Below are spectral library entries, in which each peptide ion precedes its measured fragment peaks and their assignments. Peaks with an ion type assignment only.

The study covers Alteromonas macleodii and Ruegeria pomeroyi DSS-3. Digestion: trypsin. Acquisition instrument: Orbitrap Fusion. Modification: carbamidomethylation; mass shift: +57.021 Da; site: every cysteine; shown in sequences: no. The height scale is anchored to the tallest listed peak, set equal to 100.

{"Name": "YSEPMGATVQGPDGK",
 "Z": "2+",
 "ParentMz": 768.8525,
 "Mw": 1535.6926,
 "mz": [173.0921, 201.1051, 204.1335, 223.1069, 229.0994, 233.0918, 251.1028, 327.1286, 357.1596, 362.1326, 416.2164, 473.2367, 570.2700, 579.2828, 583.2820, 584.2680, 601.2880, 700.3637, 801.4097, 872.4452, 929.4663, 1060.5024, 1157.5651],
 "intensity": [9, 39, 14, 55, 16, 100, 19, 12, 13, 25, 14, 82, 13, 69, 16, 45, 18, 18, 65, 15, 98, 44, 99],
 "annotation": ["int(AT)", "int(PM-CO)", "y(2)", "a(2)", "int(PM)", "b(2)-H2O", "b(2)", "int(GPDG)", "int(PMGA)", "b(3)-H2O", "y(4)", "y(5)", "y(12)-H2O++", "y(12)++", "y(6)-H2O", "y(6)-NH3", "y(6)", "y(7)", "y(8)", "y(9)", "y(10)", "y(11)", "y(12)"]}
Chance of being right: 99%

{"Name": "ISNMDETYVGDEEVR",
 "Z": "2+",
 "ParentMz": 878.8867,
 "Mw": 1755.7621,
 "mz": [158.0920, 173.1281, 175.1187, 183.1125, 201.1225, 202.0819, 218.0959, 245.0763, 246.0909, 247.0739, 257.1592, 274.1868, 297.1546, 315.1653, 333.1209, 361.1165, 376.1140, 403.2292, 448.1479, 490.1606, 532.2716, 561.2325, 647.2925, 687.2896, 704.3182, 791.3262, 803.3881, 949.4293, 966.4506, 1049.4968, 1067.5007, 1178.5383, 1196.5372, 1293.5558, 1311.5673, 1442.6095, 1556.6515, 1643.6813],
 "intensity": [3, 8, 36, 7, 10, 19, 12, 6, 14, 7, 3, 29, 17, 32, 6, 8, 3, 15, 11, 2, 45, 7, 7, 3, 100, 2, 69, 2, 66, 2, 62, 14, 46, 9, 68, 22, 7, 13],
 "annotation": ["y(1)-NH3", "a(2)", "y(1)", "b(2)-H2O", "b(2)", "int(SN)", "int(NM-CO)", "int(DE)", "int(NM)", "int(MD)", "y(2)-NH3", "y(2)", "b(3)-H2O", "b(3)", "int(SNM)", "int(NMD)", "int(MDE)", "y(3)", "int(SNMD)", "int(NMDE)", "y(4)", "b(5)", "y(5)", "y(6)-NH3", "y(6)", "b(7)", "y(7)", "y(8)-NH3", "y(8)", "y(9)-H2O", "y(9)", "y(10)-H2O", "y(10)", "y(11)-H2O", "y(11)", "y(12)", "y(13)", "y(14)"]}
Chance of being right: 99%